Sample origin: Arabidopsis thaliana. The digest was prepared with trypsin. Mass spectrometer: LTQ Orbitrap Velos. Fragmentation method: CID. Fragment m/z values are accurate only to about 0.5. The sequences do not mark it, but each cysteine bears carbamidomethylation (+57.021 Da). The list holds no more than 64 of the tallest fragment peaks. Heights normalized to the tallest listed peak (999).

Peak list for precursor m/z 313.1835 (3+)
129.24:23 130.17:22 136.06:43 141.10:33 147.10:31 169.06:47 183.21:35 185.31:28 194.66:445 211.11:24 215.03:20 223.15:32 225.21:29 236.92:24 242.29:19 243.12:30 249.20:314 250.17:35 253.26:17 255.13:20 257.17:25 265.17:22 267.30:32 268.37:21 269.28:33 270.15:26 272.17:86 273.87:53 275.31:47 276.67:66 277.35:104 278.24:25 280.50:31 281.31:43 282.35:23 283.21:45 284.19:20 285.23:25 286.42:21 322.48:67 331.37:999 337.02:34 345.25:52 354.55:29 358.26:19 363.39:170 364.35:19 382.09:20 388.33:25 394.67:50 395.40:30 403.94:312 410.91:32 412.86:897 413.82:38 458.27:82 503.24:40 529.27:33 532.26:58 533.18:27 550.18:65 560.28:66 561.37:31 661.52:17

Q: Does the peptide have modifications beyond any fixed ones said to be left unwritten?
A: Modifications to report: none.

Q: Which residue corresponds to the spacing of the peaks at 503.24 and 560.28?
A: The interval measures 57.04 and matches glycine (G), residue mass 57.02.

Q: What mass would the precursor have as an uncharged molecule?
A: Taking the proton mass 1.00728 off the m/z and then multiplying by 3 gives 936.529 Da.

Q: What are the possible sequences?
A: LYTGDLKK, 0.99

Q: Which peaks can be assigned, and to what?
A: 136.06 = Y immonium, 147.10 = y1+, 194.66 = y3++, 249.20 = a2+, 277.35 = b2+, 331.37 = y6++, 388.33 = y3+, 412.86 = y7++, 503.24 = y4+, 550.18 = b5+, 560.28 = y5+, 561.37 = y5+ M+1

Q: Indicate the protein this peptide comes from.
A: Allene oxide cyclase 1, chloroplastic (AOC1, Q9LS03), residues 121 to 128; number of other genes with the same peptide: 4.

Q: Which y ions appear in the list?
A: y1, y3, y4, y5, y6 and y7.

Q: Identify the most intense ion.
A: You are looking at y6++ at m/z 331.37, which corresponds to the last 6 residues (TGDLKK), charge 2+.

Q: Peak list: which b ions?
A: b2 and b5.